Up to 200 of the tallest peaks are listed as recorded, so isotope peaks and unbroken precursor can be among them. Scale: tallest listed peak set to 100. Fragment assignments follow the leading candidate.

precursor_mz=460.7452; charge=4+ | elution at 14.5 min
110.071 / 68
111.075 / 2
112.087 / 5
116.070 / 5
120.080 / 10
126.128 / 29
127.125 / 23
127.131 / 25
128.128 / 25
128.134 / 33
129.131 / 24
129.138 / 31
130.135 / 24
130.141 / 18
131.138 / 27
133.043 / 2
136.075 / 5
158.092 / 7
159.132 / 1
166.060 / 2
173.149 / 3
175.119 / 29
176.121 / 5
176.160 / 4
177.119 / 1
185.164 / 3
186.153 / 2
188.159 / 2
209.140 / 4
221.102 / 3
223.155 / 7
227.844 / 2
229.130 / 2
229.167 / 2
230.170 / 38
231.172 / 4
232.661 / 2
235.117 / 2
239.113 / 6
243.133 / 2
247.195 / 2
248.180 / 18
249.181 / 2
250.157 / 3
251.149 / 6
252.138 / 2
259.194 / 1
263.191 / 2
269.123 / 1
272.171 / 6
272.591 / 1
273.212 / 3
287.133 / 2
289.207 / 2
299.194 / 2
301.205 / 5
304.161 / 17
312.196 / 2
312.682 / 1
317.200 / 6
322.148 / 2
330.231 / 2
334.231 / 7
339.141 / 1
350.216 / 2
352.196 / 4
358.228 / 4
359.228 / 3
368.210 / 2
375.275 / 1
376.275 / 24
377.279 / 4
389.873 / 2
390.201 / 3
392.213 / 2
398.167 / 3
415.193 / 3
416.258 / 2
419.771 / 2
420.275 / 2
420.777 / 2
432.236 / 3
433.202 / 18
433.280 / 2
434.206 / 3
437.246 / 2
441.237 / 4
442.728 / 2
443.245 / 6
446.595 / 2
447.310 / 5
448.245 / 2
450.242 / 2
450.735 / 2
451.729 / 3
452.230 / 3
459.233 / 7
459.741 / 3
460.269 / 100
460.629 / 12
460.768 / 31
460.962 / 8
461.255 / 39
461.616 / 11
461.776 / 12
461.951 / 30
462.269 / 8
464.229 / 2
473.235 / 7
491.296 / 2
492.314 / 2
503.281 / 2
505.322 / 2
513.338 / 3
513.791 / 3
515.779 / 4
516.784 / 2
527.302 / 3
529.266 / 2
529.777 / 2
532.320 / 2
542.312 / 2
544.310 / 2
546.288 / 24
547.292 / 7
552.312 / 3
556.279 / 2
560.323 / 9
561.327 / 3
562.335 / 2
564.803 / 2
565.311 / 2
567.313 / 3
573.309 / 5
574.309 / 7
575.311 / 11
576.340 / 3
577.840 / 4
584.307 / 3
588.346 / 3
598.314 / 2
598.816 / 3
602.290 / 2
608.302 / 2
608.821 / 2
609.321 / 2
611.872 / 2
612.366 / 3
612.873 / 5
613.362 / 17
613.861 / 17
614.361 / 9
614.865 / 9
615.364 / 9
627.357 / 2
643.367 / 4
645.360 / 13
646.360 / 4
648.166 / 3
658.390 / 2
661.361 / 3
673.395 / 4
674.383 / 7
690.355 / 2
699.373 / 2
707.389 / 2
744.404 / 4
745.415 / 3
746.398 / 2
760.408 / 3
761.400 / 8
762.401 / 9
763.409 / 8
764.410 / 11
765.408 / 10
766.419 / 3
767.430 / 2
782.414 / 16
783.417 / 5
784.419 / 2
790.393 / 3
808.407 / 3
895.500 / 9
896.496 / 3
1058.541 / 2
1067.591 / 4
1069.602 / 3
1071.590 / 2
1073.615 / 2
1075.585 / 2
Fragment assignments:
m/z 110.07: H immonium
m/z 230.17: whole tag
m/z 128.13: reporter
m/z 129.14: reporter
m/z 175.12: y1
m/z 126.13: reporter
m/z 131.14: reporter
m/z 128.13: reporter
m/z 127.13: reporter
m/z 129.13: reporter
m/z 546.29: y4
m/z 130.14: reporter
m/z 127.13: reporter
m/z 433.20: y3
m/z 130.14: reporter
m/z 304.16: y2
m/z 782.41: y6
m/z 645.36: y5
m/z 764.41: y6-H2O
m/z 765.41: y6-H2O 13C
m/z 895.50: y7
m/z 547.29: y4 13C
m/z 158.09: y1-NH3
m/z 473.24: b6²⁺
m/z 317.20: b1
m/z 112.09: R-NH3 immonium
m/z 783.42: y6 13C
m/z 176.12: y1 13C
m/z 646.36: y5 13C
m/z 352.20: internal THL
m/z 231.17: whole tag 13C
m/z 896.50: y7 13C
m/z 415.19: y3-H2O
m/z 434.21: y3 13C
m/z 766.42: y6-H2O 13C2
m/z 432.24: b9³⁺
m/z 808.41: b5
m/z 567.31: y9²⁺
m/z 790.39: b5-H2O
m/z 527.30: b3-NH3
m/z 598.82: b8²⁺ 13C
m/z 111.08: H immonium 13C
m/z 598.31: b8²⁺
m/z 1058.54: b7
m/z 464.23: b6-H2O²⁺
m/z 350.22: internal LHV
m/z 627.36: y5-H2O
m/z 289.21: a1
m/z 448.25: y7²⁺
m/z 287.13: y2-NH3
m/z 784.42: y6 13C2
m/z 529.78: b7²⁺
m/z 529.27: y4-NH3
Interpretation: [TMT6plex]-SQVM[Dioxidation]THLHVIEER, probability 0.90
Calculated mass: 1838.9512 Da
Precursor mass error: +0.3 ppm
Bond coverage: 10 of 12
Protein: Amyloid beta precursor like protein 2 (APLP2, Q06481)
Location: 527-539
Species: Homo sapiens
Observed mass: 1838.952 Da
Order taken from the database: Q2-M4

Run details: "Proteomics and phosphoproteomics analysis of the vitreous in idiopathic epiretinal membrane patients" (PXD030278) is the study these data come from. The analysed material came from Homo sapiens. Conditions of this sample: material: vitreous humor. Cleavage enzyme: trypsin. The spectra come from Orbitrap Exploris 480, and fragmentation was by HCD.